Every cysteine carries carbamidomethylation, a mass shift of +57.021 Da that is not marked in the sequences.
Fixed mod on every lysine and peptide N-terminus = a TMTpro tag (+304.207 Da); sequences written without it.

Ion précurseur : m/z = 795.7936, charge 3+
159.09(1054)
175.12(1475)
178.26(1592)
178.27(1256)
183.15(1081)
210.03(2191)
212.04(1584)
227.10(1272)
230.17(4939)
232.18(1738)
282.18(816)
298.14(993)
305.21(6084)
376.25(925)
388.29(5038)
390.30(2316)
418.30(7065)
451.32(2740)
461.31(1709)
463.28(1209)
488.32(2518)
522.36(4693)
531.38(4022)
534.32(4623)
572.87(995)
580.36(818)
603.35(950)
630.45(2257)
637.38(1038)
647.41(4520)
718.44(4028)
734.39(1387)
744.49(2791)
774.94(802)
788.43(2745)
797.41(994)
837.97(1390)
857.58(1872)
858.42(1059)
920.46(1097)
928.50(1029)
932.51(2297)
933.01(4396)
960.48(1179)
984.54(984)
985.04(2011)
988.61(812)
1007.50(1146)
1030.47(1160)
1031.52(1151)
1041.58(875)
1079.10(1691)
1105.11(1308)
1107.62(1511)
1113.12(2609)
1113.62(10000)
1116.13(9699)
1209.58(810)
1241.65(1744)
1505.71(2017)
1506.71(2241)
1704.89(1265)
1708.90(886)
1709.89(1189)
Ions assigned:
- b1, 418.30
- whole tag, 305.21
- y2, 522.36
- b13^2 13C, 933.01
- b2, 531.38
- b4, 744.49
- y1, 451.32
- a1, 390.30
- b13^2, 932.51
- b3, 630.45
- y14^2 13C, 985.04
- b5, 857.58
- y8, 1241.65
- y5, 960.48
- y6, 1031.52
- y3, 637.38
- b7^2, 572.87
- y4, 797.41
- y14^2, 984.54
- PLA internal, 282.18
- b6, 988.61
First choice: LIVNLMRPLAYCDAK, 99%
Chemical formula: C95[13C]14H183N23[15N]4O27S2
Calculated monoisotopic mass: 2384.3569 Da
Explained intensity: 36%
Backbone bonds with an ion: 13 of 14
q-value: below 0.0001
Stretches of unproven order: P8-L9

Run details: This sample is of Mus musculus origin. Experimental condition: material: heart. The proteins were cleaved with trypsin. Fragmentation: HCD; instrument: Orbitrap Fusion Lumos.